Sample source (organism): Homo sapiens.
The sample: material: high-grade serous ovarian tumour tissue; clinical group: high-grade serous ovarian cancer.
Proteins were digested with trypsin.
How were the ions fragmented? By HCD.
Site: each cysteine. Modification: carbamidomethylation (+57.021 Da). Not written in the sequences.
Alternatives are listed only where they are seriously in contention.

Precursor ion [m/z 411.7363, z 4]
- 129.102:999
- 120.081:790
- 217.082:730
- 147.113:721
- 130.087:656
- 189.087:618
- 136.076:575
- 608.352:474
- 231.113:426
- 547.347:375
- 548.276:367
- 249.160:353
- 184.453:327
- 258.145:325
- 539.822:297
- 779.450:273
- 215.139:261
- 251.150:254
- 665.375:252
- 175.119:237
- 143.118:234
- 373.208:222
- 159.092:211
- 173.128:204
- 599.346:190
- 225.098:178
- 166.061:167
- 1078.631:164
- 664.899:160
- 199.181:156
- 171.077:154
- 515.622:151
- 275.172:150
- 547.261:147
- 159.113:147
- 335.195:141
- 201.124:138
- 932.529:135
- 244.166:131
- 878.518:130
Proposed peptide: VSEIHSLVHRLPEK - confident, 99%
Source protein: Rho GTPase-activating protein 26 (ARHGAP26, Q9UNA1); Observed mass: 1642.916 Da; Order taken from the database: S2-E3, S6-L7, H9-L11, P12-E13
Matched peaks: 129.102 is y1-H2O | 147.113 is y1 | 130.087 is y1-NH3 | 608.352 is y10 2+ | 258.145 is y2-H2O | 539.822 is y9 2+ | 779.450 is y6 | 373.208 is y3 | 599.346 is y10-H2O 2+ | 1078.631 is y9 | 664.899 is y11 2+ | 515.622 is y13 3+ | 159.113 is a2 | 878.518 is y7